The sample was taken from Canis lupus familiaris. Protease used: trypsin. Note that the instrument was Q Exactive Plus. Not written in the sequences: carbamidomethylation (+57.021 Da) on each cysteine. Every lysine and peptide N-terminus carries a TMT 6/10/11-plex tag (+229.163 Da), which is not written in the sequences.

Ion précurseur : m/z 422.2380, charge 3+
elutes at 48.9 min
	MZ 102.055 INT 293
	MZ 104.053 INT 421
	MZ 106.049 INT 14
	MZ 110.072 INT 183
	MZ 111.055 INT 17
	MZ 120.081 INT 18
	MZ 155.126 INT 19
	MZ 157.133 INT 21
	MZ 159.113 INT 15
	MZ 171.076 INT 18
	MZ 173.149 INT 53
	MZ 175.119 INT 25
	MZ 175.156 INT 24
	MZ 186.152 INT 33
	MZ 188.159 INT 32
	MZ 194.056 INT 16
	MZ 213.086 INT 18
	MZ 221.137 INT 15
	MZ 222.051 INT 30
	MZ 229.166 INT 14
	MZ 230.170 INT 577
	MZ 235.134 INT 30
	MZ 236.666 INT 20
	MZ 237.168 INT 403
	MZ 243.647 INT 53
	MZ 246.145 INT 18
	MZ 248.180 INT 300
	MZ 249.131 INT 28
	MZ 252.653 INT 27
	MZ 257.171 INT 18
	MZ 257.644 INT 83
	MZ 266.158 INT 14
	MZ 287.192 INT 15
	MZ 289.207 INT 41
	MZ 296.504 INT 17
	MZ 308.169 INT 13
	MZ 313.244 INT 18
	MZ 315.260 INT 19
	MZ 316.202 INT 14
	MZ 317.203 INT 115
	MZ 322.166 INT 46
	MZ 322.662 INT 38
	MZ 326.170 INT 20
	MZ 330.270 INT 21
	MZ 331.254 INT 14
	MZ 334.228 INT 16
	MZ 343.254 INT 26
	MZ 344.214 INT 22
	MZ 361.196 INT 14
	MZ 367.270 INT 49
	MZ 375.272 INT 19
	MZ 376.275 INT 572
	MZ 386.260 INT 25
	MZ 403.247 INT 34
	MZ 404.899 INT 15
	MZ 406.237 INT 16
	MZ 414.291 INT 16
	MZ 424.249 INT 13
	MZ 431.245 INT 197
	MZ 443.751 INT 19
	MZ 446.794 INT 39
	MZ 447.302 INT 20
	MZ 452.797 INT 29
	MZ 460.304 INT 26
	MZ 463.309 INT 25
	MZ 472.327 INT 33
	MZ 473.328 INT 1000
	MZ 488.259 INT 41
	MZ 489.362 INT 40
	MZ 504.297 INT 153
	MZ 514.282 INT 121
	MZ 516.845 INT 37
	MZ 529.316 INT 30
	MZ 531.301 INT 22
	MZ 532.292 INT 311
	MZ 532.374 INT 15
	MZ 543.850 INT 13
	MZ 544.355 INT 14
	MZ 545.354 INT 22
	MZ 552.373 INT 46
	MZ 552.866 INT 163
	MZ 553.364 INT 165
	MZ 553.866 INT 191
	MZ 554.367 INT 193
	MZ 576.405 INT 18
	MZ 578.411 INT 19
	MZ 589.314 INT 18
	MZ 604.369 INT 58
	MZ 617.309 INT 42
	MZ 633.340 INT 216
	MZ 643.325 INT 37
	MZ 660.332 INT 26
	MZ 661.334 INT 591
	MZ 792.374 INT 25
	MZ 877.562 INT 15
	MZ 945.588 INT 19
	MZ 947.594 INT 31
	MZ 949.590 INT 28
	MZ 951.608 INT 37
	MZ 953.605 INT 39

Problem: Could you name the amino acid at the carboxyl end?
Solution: Lysine (K)

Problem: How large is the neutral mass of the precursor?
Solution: 1263.692 Da, from (m/z − 1.00728) × 3.

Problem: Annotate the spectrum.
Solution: 102.055: immonium E, 104.053: immonium M, 230.170: tag ion, 237.168: y2++, 289.207: a1, 317.203: b1, 376.275: y1, 403.247: a2, 431.245: b2, 473.328: y2, 504.297: a3, 514.282: b3-H2O, 532.292: b3, 604.369: y3, 633.340: a4, 643.325: b4-H2O, 661.334: b4, 792.374: b5

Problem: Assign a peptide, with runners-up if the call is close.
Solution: SNTEMPK [0.99]

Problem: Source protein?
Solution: Angiotensinogen (AGT, A0A8C0NFU3), residues 110 to 116 (other genes whose proteins hold it: 1).

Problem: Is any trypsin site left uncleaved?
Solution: It has none.

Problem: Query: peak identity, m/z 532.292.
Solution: Assignment for m/z 532.292: b3, i.e. the first 3 residues (SNT), charge 1+.

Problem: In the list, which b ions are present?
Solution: b1, b2, b3, b4 and b5.